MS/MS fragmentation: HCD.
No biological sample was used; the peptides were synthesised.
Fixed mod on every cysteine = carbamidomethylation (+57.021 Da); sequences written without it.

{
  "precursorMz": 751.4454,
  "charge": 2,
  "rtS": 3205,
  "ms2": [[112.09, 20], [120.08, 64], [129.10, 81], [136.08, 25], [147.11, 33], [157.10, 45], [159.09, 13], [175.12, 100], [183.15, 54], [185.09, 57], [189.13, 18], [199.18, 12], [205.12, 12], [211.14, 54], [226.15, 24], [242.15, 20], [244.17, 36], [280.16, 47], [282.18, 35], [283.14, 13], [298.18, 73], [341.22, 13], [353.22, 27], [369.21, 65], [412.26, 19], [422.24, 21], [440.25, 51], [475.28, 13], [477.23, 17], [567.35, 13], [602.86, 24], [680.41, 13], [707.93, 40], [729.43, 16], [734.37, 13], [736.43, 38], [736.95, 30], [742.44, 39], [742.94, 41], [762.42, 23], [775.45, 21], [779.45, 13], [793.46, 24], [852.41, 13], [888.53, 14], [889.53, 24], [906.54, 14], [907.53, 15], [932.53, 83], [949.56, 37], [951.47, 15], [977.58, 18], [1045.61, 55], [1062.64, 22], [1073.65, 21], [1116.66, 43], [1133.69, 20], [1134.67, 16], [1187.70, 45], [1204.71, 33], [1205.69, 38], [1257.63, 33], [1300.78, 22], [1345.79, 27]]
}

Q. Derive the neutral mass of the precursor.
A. It comes to 1500.876 Da, via (m/z − 1.00728) × 2.

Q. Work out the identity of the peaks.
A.
y1 175.12
y8-17 932.53
b3 298.18
b4 369.21
imm(F) 120.08
b2 185.09
y9-17 1045.61
int PL 211.14
int PL-28 183.15
b5 440.25
b3-18 280.16
y11-17 1187.70
a2 157.10
y10-17 1116.66
p-17^2 742.94
y13^2 707.93
p-18^2 742.44
y8 949.56
int PLA 282.18
y11 1204.71
int PLAA 353.22
y11^2 602.86
y6-17 762.42
y12-17 1300.78
y9 1062.64
b5-18 422.24
imm(R-17) 112.09
int ALG 242.15
y10 1133.69
a5 412.26
a4 341.22
y8^2 475.28
y10^2 567.35
y6 779.45

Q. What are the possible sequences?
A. SPLAALGLSLFTRR [99%]

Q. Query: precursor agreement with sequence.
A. Referenced to the computed m/z of 751.4461, the error is -0.9 ppm.